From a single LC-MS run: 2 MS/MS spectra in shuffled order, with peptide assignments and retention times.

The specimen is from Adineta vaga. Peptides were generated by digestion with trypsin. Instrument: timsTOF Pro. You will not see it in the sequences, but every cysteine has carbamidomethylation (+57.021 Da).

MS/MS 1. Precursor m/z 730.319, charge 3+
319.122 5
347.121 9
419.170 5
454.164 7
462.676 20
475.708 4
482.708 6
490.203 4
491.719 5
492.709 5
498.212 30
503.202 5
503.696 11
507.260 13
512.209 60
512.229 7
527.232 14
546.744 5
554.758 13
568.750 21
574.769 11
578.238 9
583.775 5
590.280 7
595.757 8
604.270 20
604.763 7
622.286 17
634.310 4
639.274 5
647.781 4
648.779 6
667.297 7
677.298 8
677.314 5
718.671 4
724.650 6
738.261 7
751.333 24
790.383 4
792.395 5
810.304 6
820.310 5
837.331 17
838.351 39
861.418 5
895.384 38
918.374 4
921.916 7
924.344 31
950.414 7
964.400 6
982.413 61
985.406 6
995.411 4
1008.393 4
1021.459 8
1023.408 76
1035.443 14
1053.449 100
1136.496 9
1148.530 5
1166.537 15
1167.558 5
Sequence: WCPHNDNVIASGSEDCTVK
How sure: 0.99
Identified fragments: [(507.260, "y4"), (622.286, "y5"), (751.333, "y6"), (838.351, "y7"), (895.384, "y8"), (982.413, "y9"), (491.719, "y9 2+"), (1053.449, "y10"), (527.232, "y10 2+"), (1166.537, "y11"), (583.775, "y11 2+"), (921.916, "y17 2+"), (347.121, "b2"), (810.304, "b6"), (924.344, "b7"), (462.676, "b7 2+"), (1023.408, "b8"), (512.209, "b8 2+"), (1136.496, "b9"), (568.750, "b9 2+"), (604.270, "b10 2+"), (647.781, "b11 2+"), (964.400, "y9-H2O"), (482.708, "y9-H2O 2+"), (1035.443, "y10-H2O"), (1148.530, "y11-H2O"), (574.769, "y11-H2O 2+"), (454.164, "b7-NH3 2+"), (503.202, "b8-H2O 2+"), (503.696, "b8-NH3 2+"), (595.757, "b10-NH3 2+"), (639.274, "b11-NH3 2+"), (667.297, "b12-H2O 2+"), (319.122, "a2"), (995.411, "a8"), (724.650, "parent-NH3 3+"), (677.298, "internal-PHNDNV")]
tR = 33.5 min

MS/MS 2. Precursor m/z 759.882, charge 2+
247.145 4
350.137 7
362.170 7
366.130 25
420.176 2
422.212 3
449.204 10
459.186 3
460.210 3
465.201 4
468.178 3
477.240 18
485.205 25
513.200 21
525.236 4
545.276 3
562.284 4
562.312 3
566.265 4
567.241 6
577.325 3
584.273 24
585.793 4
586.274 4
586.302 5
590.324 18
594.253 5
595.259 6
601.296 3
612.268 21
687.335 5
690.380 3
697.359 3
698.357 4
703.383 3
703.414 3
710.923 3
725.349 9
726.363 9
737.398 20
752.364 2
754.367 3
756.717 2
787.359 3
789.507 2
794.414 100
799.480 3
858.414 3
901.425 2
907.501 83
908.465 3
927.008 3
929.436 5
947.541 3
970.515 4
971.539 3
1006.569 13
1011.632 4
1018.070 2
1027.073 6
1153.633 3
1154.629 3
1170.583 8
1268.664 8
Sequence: YSN[Deamidated]FVIGFISQSR
How sure: 0.99
Identified fragments: [(477.240, "y4"), (590.324, "y5"), (737.398, "y6"), (794.414, "y7"), (907.501, "y8"), (1006.569, "y9"), (1153.633, "y10"), (577.325, "y10 2+"), (1268.664, "y11"), (366.130, "b3"), (513.200, "b4"), (612.268, "b5"), (725.349, "b6"), (929.436, "b8"), (460.210, "y4-NH3"), (594.253, "b5-H2O"), (485.205, "a4"), (584.273, "a5"), (697.359, "a6"), (247.145, "internal-FV"), (350.137, "internal-SN[Deamidated]F"), (362.170, "internal-N[Deamidated]FV"), (449.204, "internal-SN[Deamidated]FV"), (1154.629, "y10 M+1")]
tR = 77.8 min